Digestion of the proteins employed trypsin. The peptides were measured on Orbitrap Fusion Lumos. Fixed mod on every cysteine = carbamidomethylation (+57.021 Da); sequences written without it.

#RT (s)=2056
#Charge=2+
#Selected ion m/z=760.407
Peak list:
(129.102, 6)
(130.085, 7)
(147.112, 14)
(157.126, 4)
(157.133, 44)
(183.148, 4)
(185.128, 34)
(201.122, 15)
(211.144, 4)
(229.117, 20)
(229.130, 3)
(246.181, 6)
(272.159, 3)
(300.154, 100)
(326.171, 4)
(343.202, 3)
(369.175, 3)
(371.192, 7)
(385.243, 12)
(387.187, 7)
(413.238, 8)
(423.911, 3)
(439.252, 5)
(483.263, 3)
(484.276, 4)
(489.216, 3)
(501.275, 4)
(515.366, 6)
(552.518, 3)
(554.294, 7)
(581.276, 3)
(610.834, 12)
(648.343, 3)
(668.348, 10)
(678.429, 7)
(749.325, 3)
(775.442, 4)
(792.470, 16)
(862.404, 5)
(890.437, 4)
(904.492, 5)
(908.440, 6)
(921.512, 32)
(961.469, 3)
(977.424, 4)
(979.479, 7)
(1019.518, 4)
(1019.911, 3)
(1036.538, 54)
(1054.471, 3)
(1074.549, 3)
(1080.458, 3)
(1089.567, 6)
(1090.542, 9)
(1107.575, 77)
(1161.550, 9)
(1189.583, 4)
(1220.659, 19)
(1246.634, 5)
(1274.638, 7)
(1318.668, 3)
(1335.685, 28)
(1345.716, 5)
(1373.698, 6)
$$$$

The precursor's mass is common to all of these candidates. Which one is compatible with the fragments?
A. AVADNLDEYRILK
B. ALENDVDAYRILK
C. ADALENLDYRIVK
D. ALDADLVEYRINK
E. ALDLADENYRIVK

Selected: E, ALDLADENYRIVK. Matches among the b and y ions: 2 for A, 5 for B, 9 for C, 10 for D and 21 for E.

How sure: 99%
Explained peaks: 129.10 [y1-H2O], 130.09 [y1-NH3], 147.11 [y1], 157.13 [a2], 185.13 [b2], 201.12 [int LD-CO], 229.12 [int LD], 246.18 [y2], 272.16 [a3], 300.15 [b3], 385.24 [a4], 413.24 [b4], 484.28 [b5], 515.37 [y4], 554.29 [y9++], 581.28 [b10++], 610.83 [y10++], 668.35 [y11++], 678.43 [y5], 775.44 [y6-NH3], 792.47 [y6], 904.49 [y7-NH3], 921.51 [y7], 1019.52 [y8-NH3], 1036.54 [y8], 1089.57 [y9-H2O], 1090.54 [y9-NH3], 1107.58 [y9], 1161.55 [b10], 1220.66 [y10], 1246.63 [a11], 1274.64 [b11], 1318.67 [y11-NH3], 1335.69 [y11], 1373.70 [b12]